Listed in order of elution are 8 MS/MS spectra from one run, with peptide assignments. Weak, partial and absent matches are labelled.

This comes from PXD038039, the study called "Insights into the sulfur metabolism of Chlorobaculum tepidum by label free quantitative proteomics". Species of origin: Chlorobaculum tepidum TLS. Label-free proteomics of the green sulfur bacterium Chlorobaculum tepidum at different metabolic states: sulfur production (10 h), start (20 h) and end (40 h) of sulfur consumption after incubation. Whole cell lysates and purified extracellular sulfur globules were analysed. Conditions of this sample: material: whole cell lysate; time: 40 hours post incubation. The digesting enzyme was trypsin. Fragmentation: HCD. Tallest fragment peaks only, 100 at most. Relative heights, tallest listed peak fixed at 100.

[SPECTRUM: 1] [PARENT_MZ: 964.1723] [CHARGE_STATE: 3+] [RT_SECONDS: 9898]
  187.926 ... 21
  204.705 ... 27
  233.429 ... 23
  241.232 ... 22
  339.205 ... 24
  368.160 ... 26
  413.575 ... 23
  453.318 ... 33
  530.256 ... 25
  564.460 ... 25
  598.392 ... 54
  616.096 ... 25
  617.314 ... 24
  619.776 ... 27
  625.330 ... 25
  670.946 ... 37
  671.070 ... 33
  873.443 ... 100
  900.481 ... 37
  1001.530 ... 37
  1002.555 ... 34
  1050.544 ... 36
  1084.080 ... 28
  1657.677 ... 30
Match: AGESGKLFGTVTAGDIAEALKAQGVDIDR as its M+1 isotope, probability 60%
Peaks accounted for: 530.26: b6, 617.31: y5, 625.33: b7-H2O, 873.44: y8, 1001.53: y9, 1050.54: y21²⁺

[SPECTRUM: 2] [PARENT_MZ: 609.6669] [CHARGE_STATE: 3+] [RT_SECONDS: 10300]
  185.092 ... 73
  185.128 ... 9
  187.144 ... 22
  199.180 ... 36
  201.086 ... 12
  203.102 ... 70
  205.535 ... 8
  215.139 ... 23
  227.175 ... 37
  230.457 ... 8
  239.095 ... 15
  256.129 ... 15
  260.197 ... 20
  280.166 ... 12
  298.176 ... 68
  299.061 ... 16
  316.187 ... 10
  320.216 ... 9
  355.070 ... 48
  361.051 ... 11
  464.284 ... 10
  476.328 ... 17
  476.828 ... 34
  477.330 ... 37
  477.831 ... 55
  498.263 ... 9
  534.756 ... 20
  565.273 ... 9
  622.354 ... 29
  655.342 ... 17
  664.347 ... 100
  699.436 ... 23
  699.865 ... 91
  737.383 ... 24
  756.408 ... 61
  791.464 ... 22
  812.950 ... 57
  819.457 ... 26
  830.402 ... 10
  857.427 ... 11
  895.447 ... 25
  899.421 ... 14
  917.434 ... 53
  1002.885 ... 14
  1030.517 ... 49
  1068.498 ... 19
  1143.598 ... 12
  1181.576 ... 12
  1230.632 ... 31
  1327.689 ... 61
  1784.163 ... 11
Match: TTLLAPSILSADFTNLK with a sodium ion in place of a proton (+21.982 Da); the site is not settled, probability 90%
Peaks accounted for: 185.09: b2-H2O, 185.13: LA internal, 187.14: TL-CO internal, 199.18: LL-CO internal, 203.10: b2, 215.14: TL internal, 227.18: LL internal, 256.13: APS internal, 260.20: y2, 298.18: b3-H2O, 316.19: b3, 622.35: y5, 655.34: y12-H2O²⁺, 664.35: y12²⁺, 699.87: y13²⁺, 756.41: y14²⁺, 812.95: y15²⁺, 830.40: y7, 899.42: y8-H2O, 917.43: y8, 1030.52: y9, 1143.60: y10, 1230.63: y11, 1327.69: y12

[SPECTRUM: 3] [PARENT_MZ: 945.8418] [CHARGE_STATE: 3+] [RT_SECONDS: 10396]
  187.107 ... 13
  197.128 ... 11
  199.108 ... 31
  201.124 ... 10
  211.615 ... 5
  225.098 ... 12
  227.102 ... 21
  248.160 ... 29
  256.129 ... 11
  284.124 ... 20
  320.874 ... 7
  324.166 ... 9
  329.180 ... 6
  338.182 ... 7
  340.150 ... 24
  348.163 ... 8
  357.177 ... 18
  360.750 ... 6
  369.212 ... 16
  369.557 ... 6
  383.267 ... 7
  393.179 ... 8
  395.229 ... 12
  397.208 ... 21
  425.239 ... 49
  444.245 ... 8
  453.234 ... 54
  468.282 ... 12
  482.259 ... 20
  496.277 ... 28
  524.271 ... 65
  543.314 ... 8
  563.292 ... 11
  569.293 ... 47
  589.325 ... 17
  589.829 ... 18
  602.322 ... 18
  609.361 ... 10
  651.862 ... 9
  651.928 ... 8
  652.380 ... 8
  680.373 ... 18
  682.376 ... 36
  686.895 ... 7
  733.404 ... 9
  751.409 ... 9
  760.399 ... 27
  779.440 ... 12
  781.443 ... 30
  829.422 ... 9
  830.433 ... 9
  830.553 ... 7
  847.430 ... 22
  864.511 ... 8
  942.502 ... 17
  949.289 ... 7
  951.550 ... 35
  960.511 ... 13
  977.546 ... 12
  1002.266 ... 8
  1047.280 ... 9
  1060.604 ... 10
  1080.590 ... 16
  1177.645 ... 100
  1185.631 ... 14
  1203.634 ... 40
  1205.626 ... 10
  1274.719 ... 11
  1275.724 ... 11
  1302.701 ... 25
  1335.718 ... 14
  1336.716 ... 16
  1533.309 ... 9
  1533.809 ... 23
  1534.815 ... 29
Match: (-18.01)-EIDLAVHSLKDVPTGTPEGLVISSFTK, probability 75%
Peaks accounted for: 197.13: a2, 199.11: PT internal, 201.12: SL internal, 225.10: HS internal, 227.10: PE internal, 248.16: y2, 256.13: PTG internal, 284.12: PEG internal, 324.17: VHS internal, 338.18: HSL internal, 340.15: b3, 357.18: PTGT internal, 383.27: GLVI internal, 395.23: y3, 397.21: PEGL internal, 425.24: a4, 444.25: SLKD internal, 453.23: b4, 482.26: y4, 496.28: a5, 524.27: b5, 569.29: y5, 589.33: y11²⁺, 589.83: y11²⁺ isotope, 602.32: b11²⁺, 609.36: PEGLVI internal, 651.86: b12²⁺, 682.38: y6, 760.40: b7, 781.44: y7, 829.42: b8-H2O, 830.43: b8-H2O isotope, 847.43: b8, 942.50: b9-H2O, 951.55: y9, 960.51: b9, 1080.59: y10, 1177.65: y11, 1185.63: b11-H2O, 1203.63: b11, 1302.70: b12, 1335.72: y13, 1336.72: y13 isotope, 1533.81: y15, 1534.82: y15 isotope

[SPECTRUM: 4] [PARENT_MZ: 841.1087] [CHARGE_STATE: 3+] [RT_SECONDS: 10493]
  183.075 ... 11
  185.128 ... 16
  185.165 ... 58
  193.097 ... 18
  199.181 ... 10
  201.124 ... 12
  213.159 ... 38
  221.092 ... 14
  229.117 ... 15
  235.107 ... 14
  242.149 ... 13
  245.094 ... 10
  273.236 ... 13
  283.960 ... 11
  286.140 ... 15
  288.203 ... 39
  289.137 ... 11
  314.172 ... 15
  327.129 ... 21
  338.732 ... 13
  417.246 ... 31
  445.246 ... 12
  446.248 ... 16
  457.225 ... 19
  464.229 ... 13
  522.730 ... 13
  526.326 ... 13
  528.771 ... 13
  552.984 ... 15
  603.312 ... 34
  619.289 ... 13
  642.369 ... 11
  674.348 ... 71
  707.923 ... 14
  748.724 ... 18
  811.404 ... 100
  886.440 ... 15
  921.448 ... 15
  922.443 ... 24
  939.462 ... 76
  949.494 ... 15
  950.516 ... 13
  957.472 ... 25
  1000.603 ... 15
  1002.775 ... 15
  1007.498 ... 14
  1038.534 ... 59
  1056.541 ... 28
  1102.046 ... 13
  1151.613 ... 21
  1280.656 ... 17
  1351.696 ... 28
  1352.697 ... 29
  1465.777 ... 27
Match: IVEGPM(+15.99)KDAVIAELVQHAADELR as its M+1 isotope, probability 98%
Peaks accounted for: 185.13: IA internal, 185.17: a2, 201.12: VE-CO internal, 213.16: b2, 229.12: VE internal, 245.09: PM(+15.99) internal, 286.14: VEG internal, 288.20: y2, 314.17: IAE internal, 417.25: y3, 528.77: b10²⁺, 603.31: y5, 674.35: y6, 811.40: y7, 886.44: b8, 921.45: y8-H2O, 922.44: y8-NH3, 939.46: y8, 957.47: b9, 1038.53: y9, 1056.54: b10, 1151.61: y10, 1280.66: y11, 1351.70: y12, 1352.70: y12 isotope, 1465.78: b14-NH3

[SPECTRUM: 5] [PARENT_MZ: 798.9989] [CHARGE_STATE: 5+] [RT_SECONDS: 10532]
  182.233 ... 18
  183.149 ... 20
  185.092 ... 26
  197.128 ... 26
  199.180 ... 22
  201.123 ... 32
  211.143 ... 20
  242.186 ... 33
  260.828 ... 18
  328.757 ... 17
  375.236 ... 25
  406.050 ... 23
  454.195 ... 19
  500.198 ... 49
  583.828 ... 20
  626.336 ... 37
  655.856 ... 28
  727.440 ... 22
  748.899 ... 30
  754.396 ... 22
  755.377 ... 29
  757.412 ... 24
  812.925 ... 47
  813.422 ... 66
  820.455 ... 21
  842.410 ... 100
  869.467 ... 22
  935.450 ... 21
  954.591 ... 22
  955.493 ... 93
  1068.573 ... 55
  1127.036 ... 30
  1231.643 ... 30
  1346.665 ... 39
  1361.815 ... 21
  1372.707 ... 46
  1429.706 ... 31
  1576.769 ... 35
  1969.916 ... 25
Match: LKETVNRLPDGSWQLPSAEDIFM(+15.99)DYLLSENHSIR as its M+1 isotope, probability 85%
Peaks accounted for: 183.15: LP-CO internal, 185.09: PS internal, 201.12: TV internal, 211.14: LP internal, 242.19: b2, 375.24: y3, 500.20: PSAED internal, 583.83: b10²⁺, 626.34: y5, 655.86: b12²⁺, 748.90: b13²⁺, 755.38: y6, 812.93: b14²⁺, 813.42: b14²⁺ isotope, 842.41: y7, 869.47: b15²⁺, 955.49: y8, 1068.57: y9, 1127.04: y19²⁺, 1231.64: y10, 1346.67: y11, 1429.71: y12-CH4SO, 1576.77: y13-CH4SO

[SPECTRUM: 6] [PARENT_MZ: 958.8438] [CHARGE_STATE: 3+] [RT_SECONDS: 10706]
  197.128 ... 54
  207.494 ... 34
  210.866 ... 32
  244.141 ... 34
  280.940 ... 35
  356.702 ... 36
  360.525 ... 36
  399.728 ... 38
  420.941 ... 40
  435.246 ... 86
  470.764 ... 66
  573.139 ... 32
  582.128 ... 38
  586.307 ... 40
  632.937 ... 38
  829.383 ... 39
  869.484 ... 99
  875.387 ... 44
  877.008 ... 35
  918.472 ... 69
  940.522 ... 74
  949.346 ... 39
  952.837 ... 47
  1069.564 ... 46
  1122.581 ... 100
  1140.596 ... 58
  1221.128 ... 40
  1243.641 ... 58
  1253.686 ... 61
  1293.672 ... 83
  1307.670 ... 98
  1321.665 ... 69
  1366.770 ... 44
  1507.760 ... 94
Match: RIEAVTGAAAEALLWQEYRDLQEIK as its M+1 isotope, probability 90%
Peaks accounted for: 399.73: b8²⁺, 435.25: b9²⁺, 470.76: b10²⁺, 869.48: b9, 940.52: b10, 952.84: prec-NH3³⁺, 1069.56: b11, 1122.58: b20²⁺, 1140.60: b12, 1253.69: b13, 1293.67: y23-H2O²⁺, 1307.67: b23²⁺, 1321.67: y10, 1366.77: b14, 1507.76: y11

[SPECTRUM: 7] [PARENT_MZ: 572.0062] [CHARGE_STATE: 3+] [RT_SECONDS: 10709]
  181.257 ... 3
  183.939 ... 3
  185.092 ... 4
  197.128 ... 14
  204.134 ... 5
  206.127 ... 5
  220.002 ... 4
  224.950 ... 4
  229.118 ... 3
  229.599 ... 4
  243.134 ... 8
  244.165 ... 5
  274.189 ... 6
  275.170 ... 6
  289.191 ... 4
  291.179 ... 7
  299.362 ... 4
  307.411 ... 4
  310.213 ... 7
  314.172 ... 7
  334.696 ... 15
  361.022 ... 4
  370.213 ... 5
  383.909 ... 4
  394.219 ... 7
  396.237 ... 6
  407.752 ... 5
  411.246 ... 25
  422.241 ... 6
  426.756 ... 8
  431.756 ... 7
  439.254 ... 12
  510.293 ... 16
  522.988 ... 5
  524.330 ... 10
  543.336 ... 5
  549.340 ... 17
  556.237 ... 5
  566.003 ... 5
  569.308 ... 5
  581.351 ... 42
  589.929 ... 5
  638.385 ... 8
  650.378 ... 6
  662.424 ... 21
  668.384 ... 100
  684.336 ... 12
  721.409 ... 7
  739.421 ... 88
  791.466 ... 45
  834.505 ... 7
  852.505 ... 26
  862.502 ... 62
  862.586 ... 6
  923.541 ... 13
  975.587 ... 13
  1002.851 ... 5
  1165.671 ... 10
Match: (-18.01)-ELKPVLEALASGIHVR, probability 65%
Peaks accounted for: 197.13: a2, 206.13: y3²⁺, 243.13: LE internal, 274.19: y2, 275.17: b5²⁺, 291.18: y5²⁺, 310.21: PVL internal, 314.17: LEA internal, 334.70: y6²⁺, 370.21: y7²⁺, 394.22: y3-NH3, 396.24: b7²⁺, 411.25: y3, 426.76: y8²⁺, 431.76: b8²⁺, 439.25: PVLE internal, 510.29: PVLEA internal, 524.33: y4, 549.34: b5, 566.00: prec-H2O³⁺, 581.35: y5, 650.38: y6-H2O, 662.42: b6, 668.38: y6, 721.41: y7-H2O, 739.42: y7, 791.47: b7, 834.51: a8, 852.51: y8, 862.50: b8, 923.54: y9, 975.59: b9, 1165.67: y11

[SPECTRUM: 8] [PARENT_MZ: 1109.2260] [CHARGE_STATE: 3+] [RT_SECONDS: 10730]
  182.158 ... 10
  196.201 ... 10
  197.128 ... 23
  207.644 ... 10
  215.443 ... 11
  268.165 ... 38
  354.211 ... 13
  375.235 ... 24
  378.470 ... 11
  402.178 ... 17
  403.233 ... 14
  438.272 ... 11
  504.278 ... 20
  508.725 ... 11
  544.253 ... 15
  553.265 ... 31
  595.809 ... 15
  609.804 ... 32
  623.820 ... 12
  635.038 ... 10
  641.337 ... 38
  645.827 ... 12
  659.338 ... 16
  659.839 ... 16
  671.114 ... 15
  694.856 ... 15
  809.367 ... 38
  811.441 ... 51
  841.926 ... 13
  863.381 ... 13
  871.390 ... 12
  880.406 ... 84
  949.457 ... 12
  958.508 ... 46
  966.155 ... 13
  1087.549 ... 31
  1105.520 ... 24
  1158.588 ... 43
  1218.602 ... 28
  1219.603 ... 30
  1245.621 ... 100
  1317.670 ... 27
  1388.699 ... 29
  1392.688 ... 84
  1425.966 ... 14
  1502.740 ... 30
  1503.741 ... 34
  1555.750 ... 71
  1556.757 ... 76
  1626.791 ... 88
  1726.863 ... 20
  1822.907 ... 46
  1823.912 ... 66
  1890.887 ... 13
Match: NTWAAQHAPQLVANPVAYFSAEFGIHESLR as its M+1 isotope, probability 98%
Peaks accounted for: 197.13: PV internal, 268.17: PVA internal, 375.24: y3, 402.18: b3, 438.27: PQLV internal, 504.28: y4, 544.25: b5, 553.27: b10²⁺, 609.80: b11²⁺, 641.34: y5, 659.34: b12²⁺, 659.84: b12²⁺ isotope, 694.86: b13²⁺, 809.37: b7, 811.44: y7, 863.38: b8-NH3, 880.41: b8, 958.51: y8, 1087.55: y9, 1105.52: b10, 1158.59: y10, 1218.60: b11, 1219.60: b11 isotope, 1245.62: y11, 1317.67: b12, 1388.70: b13, 1392.69: y12, 1502.74: b14, 1503.74: b14 isotope, 1555.75: y13, 1556.76: y13 isotope, 1626.79: y14, 1822.91: y16, 1823.91: y16 isotope